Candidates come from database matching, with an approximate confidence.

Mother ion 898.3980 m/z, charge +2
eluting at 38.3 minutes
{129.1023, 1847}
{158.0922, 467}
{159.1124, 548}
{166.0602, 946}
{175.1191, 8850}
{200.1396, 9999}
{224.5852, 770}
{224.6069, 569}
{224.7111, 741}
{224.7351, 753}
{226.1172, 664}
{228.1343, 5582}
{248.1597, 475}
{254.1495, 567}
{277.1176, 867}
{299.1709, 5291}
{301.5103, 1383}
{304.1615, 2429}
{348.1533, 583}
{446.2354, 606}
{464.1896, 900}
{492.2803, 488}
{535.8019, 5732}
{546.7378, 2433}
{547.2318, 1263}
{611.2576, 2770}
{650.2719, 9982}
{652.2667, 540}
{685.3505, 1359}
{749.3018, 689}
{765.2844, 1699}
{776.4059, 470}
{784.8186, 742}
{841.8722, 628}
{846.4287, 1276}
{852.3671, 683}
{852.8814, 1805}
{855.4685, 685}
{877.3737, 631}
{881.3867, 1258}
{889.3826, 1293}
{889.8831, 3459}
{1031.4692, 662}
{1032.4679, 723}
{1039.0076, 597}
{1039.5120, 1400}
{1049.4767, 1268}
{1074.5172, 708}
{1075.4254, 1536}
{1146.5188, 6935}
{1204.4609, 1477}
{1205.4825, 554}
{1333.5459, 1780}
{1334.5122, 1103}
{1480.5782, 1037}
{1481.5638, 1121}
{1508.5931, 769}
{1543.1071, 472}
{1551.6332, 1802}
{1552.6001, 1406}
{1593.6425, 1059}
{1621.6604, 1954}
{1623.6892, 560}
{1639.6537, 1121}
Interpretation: [Carbamidomethyl]-GLAFEEGNRDWC[Carbamidomethyl]ER (0.75)
Peak identities: y1 = 175.1191, y2 = 304.1615, y3 = 464.1896, y4 = 650.2719, y5 = 765.2844, y8^2+ = 546.7378, y9^2+ = 611.2576, y11^2+ = 749.3018, y12^2+ = 784.8186, b2 = 228.1343, b3 = 299.1709, b4 = 446.2354, b10 = 1146.5188, b13 = 1621.6604, y1-NH3 = 158.0922, y8-NH3 = 1075.4254, y9-NH3 = 1204.4609, y10-NH3 = 1333.5459, y11-NH3 = 1480.5782, y12-NH3 = 1551.6332, a2 = 200.1396, prec-H2O^2+ = 889.3826, prec-NH3^2+ = 889.8831, FE internal = 277.1176, AFE internal = 348.1533

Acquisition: The sample is from Streptomyces peucetius subsp. caesius. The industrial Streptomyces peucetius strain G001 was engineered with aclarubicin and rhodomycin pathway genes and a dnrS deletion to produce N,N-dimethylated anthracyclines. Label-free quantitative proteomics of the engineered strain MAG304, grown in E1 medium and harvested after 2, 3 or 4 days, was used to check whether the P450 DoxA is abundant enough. Protease for the digest: trypsin. Acquisition details: instrument Q Exactive HF, fragmentation HCD.